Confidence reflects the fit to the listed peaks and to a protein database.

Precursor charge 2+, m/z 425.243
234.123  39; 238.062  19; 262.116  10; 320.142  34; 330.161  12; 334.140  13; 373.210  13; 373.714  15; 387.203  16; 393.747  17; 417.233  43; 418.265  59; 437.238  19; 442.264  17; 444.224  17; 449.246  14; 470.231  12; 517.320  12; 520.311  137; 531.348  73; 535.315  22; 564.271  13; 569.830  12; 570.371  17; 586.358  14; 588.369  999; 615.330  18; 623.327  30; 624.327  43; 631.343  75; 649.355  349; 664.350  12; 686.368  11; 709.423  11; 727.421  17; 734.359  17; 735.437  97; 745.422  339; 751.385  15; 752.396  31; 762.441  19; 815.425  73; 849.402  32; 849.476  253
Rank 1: NFGLGK[+86.0368]K (0.55) or NFGLGKK[+86.0368] (0.35)
Same sequence; the site is what is uncertain.
Marked peaks, assuming the first:
234.123: a2
262.116: b2
418.265: y3
442.264: internal GLGK[+86.0368]
531.348: y4
588.369: y5
735.437: y6
849.476: precursor

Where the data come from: Organism: Mus musculus. Proteins were proteolysed with trypsin. Instrument for these spectra: timsTOF Pro. Fragments with a clear isotope pattern were recalculated as singly charged ions.